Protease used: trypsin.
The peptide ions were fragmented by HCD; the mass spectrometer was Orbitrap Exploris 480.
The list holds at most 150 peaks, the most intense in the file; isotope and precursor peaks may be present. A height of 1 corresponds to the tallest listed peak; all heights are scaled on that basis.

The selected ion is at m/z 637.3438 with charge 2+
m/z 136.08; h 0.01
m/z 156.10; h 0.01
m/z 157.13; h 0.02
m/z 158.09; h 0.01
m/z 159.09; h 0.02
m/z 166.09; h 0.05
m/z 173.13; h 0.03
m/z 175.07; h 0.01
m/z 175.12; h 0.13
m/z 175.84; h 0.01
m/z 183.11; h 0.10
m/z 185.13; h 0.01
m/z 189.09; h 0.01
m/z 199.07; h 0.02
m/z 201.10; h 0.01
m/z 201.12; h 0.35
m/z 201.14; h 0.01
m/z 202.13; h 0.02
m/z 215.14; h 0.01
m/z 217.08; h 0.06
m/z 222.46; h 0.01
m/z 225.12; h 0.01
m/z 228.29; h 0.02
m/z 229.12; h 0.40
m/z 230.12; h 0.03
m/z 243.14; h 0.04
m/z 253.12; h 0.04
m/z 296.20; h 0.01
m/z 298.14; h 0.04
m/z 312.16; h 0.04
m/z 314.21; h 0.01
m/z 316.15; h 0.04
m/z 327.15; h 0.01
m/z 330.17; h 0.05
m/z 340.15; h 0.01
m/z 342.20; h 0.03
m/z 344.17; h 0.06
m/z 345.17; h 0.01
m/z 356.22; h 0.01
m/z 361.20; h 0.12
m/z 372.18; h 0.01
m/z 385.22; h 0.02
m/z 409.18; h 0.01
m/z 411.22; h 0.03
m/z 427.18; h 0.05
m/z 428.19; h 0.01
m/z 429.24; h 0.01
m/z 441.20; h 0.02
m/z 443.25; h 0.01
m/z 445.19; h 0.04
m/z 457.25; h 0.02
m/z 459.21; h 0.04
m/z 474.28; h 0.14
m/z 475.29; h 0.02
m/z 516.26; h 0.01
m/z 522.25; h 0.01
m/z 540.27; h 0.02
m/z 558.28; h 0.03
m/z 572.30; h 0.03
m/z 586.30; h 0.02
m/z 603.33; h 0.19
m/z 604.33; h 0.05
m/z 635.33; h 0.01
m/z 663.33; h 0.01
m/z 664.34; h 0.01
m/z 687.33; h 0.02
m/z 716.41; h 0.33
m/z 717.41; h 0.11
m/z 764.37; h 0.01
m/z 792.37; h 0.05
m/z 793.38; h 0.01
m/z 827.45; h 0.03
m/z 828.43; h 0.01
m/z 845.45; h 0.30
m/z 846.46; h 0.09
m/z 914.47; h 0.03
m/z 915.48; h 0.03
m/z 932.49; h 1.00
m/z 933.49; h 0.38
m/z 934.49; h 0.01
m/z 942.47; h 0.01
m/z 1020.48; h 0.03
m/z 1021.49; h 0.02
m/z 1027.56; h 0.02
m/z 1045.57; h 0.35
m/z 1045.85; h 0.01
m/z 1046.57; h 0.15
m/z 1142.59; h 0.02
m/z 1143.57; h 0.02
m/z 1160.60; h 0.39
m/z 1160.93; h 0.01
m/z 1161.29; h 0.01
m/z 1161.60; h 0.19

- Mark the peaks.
  y1 +R 175.12
y2 +W 361.20
y3 +I 474.28
y4 +E 603.33
y5 +L 716.41
y6 +E 845.45
y7 +S 932.49
y8 +I 1045.57
y9 +D 1160.60
b2 +ID 229.12
b3 +I 342.20
b4 +S 429.24
b5 +E 558.28
y1-NH3 158.09
y2-NH3 344.17
y3-NH3 457.25
y4-NH3 586.30
y6-H2O 827.45
y6-NH3 828.43
y7-H2O 914.47
y8-H2O 1027.56
y9-H2O 1142.59
y9-NH3 1143.57
b4-H2O 411.22
b5-H2O 540.27
a2 201.12
a3 314.21
internal-SE-CO 189.09
internal-SE-H2O 199.07
internal-EL-CO 215.14
internal-SE 217.08
internal-EL-H2O 225.12
internal-EL 243.14
internal-DIS-H2O 298.14
internal-ISE-H2O 312.16
internal-DIS 316.15
internal-ISE 330.17
internal-LEI 356.22
internal-ELE 372.18
internal-ISEL 443.25
internal-DISE 445.19
internal-SELE 459.21
imm(W) 159.09
a2 13C 202.13
b2 13C 230.12
y3 13C 475.29
y4 13C 604.33
y5 13C 717.41
y6 13C 846.46
y7-H2O 13C 915.48
y7 13C 933.49
y7 13C2 934.49
y8 13C 1046.57
y9 13C 1161.60

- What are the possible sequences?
    IDISELEIWR [0.99]

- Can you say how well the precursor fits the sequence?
  We calculate m/z 637.3430, so the error is +1.3 ppm.